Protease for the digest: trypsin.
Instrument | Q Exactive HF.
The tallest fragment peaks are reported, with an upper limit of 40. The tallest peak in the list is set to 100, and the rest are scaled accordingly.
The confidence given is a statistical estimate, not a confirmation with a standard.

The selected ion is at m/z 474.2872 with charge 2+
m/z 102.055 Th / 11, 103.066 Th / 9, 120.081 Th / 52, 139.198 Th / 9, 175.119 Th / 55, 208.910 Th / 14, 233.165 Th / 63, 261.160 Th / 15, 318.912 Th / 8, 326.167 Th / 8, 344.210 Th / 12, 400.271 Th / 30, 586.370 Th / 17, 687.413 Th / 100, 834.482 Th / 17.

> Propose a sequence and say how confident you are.
IFTSVPKR (prob. 99%)

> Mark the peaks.
175.12: y1
400.27: y3
586.37: y5
687.41: y6
344.21: y6²⁺
834.48: y7
261.16: b2
233.17: a2
120.08: imm F

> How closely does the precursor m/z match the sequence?
That is an error of -0.2 ppm, since the calculated m/z is 474.2873.

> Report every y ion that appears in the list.
y1, y3, y5, y6 and y7.

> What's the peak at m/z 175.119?
At m/z 175.119 the ion is y1, which denotes the last residue (R), charge 1+.